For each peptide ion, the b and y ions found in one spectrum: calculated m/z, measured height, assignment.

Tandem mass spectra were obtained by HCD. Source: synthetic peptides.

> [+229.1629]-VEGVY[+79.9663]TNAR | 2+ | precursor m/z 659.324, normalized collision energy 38
```text
* 175.119;100 y1
* 246.156;42 y2
* 329.239;86 b1
* 360.199;12 y3
* 458.281;60 b2
* 461.247;8 y4
* 515.303;25 b3
* 614.371;65 b4
* 704.276;7 y5
* 803.345;3 y6
* 857.401;17 b5
* 860.366;33 y7
* 958.448;6 b6
* 989.409;13 y8
* 1072.491;14 b7
* 1143.528;17 b8
```

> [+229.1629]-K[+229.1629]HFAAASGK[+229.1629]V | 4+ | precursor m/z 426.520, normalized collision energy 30
```text
* 118.086;11 y1
* 242.167;5 b2(3+)
* 291.190;30 b3(3+)
* 294.218;3 b1(2+)
* 310.202;3 y4(2+)
* 314.869;53 b4(3+)
* 338.548;32 b5(3+)
* 362.747;79 b2(2+)
* 391.238;5 b7(3+)
* 410.245;3 b8(3+)
* 436.281;39 b3(2+)
* 471.800;79 b4(2+)
* 475.344;21 y2
* 507.318;100 b5(2+)
* 529.331;42 b9(3+)
* 532.366;41 y3
* 542.837;39 b6(2+)
* 586.353;4 b7(2+)
* 619.398;35 y4
* 690.435;8 y5
* 761.472;4 y6
```

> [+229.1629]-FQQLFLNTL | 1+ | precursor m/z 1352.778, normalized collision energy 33
```text
* 347.193;1 y3
* 377.239;27 b1
* 505.297;48 b2
* 633.356;100 b3
* 746.440;95 b4
* 848.488;2 y7
* 893.508;92 b5
* 1006.592;36 b6
* 1120.635;26 b7
* 1221.683;4 b8
```

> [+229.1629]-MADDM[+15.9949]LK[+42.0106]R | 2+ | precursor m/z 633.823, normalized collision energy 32
```text
* 175.119;50 y1
* 345.224;4 y2
* 361.211;23 b1
* 432.248;12 b2
* 458.309;4 y3
* 547.275;66 b3
* 605.344;41 y4
* 662.302;100 b4
* 720.371;29 y5
* 809.337;9 b5
* 835.398;6 y6
* 906.435;13 y7
* 922.421;12 b6
* 1092.527;8 b7
```

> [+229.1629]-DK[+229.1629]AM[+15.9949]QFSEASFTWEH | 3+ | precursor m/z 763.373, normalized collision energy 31
```text
* 156.077;100 y1
* 285.119;15 y2
* 345.197;6 b1
* 351.731;1 b2(2+)
* 387.250;2 b3(2+)
* 460.767;1 b4(2+)
* 471.199;7 y3
* 524.797;5 b5(2+)
* 572.246;4 y4
* 598.331;7 b6(2+)
* 641.847;4 b7(2+)
* 706.368;12 b8(2+)
* 741.887;12 b9(2+)
* 785.403;17 b10(2+)
* 806.347;2 y6
* 858.937;10 b11(2+)
* 909.461;18 b12(2+)
* 1002.500;4 b13(2+)
* 1067.022;12 b14(2+)
* 1093.458;2 y9
```

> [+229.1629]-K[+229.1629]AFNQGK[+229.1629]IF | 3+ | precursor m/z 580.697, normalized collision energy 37
```text
* 294.218;10 b1(2+)
* 329.736;28 b2(2+)
* 403.270;23 b3(2+)
* 460.292;46 b4(2+)
* 524.321;63 b5(2+)
* 552.832;100 b6(2+)
* 587.428;12 b1
* 636.428;18 y3
* 658.465;11 b2
* 693.450;54 y4
* 805.534;9 b3
* 821.508;12 y5
* 919.577;9 b4
* 935.551;10 y6
* 1082.620;6 y7
* 1104.657;7 b6
* 1153.657;6 y8
```

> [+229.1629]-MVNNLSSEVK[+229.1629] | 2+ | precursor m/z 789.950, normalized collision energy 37
```text
* 361.211;85 b1
* 376.276;100 y1
* 460.279;42 b2
* 475.344;40 y2
* 574.322;38 b3
* 604.387;12 y3
* 688.365;45 b4
* 691.419;21 y4
* 778.451;50 y5
* 801.449;31 b5
* 888.481;16 b6
* 891.535;16 y6
* 975.513;7 b7
* 1005.578;10 y7
* 1104.556;19 b8
* 1119.621;18 y8
* 1203.624;10 b9
* 1218.689;11 y9
```

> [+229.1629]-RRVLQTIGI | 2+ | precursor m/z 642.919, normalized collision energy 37
```text
* 132.102;13 y1
* 189.123;47 y2
* 302.207;15 y3
* 377.766;28 b4(2+)
* 386.271;28 b1
* 441.795;51 b5(2+)
* 492.319;98 b6(2+)
* 542.372;19 b2
* 548.861;53 b7(2+)
* 577.372;100 b8(2+)
* 641.441;9 b3
* 754.525;6 b4
* 899.567;30 y8
```

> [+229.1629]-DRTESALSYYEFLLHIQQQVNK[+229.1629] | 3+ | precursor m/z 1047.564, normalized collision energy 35
```text
* 251.153;20 b2(2+)
* 345.197;8 b1
* 376.276;24 y1
* 490.319;31 y2
* 501.298;3 b2
* 501.775;3 b7(2+)
* 545.291;10 b8(2+)
* 589.387;24 y3
* 612.357;17 y8(2+)
* 626.822;17 b9(2+)
* 668.899;5 y9(2+)
* 708.354;23 b10(2+)
* 717.446;19 y4
* 731.389;5 b4
* 772.875;100 b11(2+)
* 845.504;17 y5
* 846.409;74 b12(2+)
* 889.458;7 b6
* 902.951;47 b13(2+)
* 959.493;21 b14(2+)
* 973.563;40 y6
* 1002.542;3 b7
* 1028.023;13 b15(2+)
* 1084.565;4 b16(2+)
* 1086.647;26 y7
* 1089.574;5 b8
* 1148.594;6 b17(2+)
* 1223.706;14 y8
* 1252.637;6 b9
* 1276.653;4 b19(2+)
* 1336.790;4 y9
* 1415.700;4 b10
* 1544.743;7 b11
* 1691.811;3 b12
* 1804.896;3 b13
* 1917.980;6 b14
```

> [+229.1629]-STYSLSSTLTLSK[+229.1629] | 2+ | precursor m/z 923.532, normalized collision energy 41
```text
* 317.202;66 b1
* 376.276;79 y1
* 418.250;73 b2
* 463.308;85 y2
* 576.392;41 y3
* 581.313;59 b3
* 668.345;100 b4
* 677.440;43 y4
* 781.429;44 b5
* 790.524;18 y5
* 868.461;38 b6
* 891.571;12 y6
* 955.493;16 b7
* 978.603;11 y7
* 1056.541;15 b8
* 1065.635;16 y8
* 1169.625;10 b9
* 1178.719;5 y9
* 1265.751;3 y10
* 1270.673;8 b10
```

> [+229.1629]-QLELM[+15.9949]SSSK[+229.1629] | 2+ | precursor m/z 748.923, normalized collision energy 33
```text
* 358.229;100 b1
* 376.276;47 y1
* 463.308;20 y2
* 471.313;39 b2
* 550.340;28 y3
* 600.355;79 b3
* 637.372;46 y4
* 713.440;45 b4
* 784.407;15 y5
* 860.475;15 b5
* 897.491;17 y6
* 1026.534;14 y7
* 1034.539;6 b7
* 1121.571;7 b8
* 1139.618;19 y8
```

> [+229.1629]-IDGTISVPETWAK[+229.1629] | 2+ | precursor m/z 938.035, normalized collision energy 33
```text
* 343.254;20 b1
* 376.276;33 y1
* 447.313;22 y2
* 458.281;50 b2
* 515.303;7 b3
* 616.350;26 b4
* 633.392;14 y3
* 729.434;23 b5
* 734.440;17 y4
* 816.466;42 b6
* 863.482;3 y5
* 915.535;47 b7
* 960.535;100 y6
* 1059.604;9 y7
* 1141.630;5 b9
* 1146.636;19 y8
* 1242.678;4 b10
* 1259.720;6 y9
* 1360.767;1 y10
* 1417.789;8 y11
* 1428.757;1 b11
* 1532.816;4 y12
```

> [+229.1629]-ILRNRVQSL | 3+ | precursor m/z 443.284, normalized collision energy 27
```text
* 132.102;87 y1
* 219.134;100 y2
* 306.723;50 b3(2+)
* 343.254;23 b1
* 363.745;10 b4(2+)
* 441.795;40 b5(2+)
* 456.338;13 b2
* 491.330;60 b6(2+)
* 493.299;17 y8(2+)
* 598.875;17 b8(2+)
* 602.362;17 y5
* 716.405;27 y6
```

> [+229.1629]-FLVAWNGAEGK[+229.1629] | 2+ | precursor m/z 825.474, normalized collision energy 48
```text
* 376.276;7 y1
* 377.239;100 b1
* 433.297;18 y2
* 490.323;52 b2
* 589.391;21 b3
* 633.377;2 y4
* 660.428;9 b4
* 690.398;4 y5
* 804.441;2 y6
```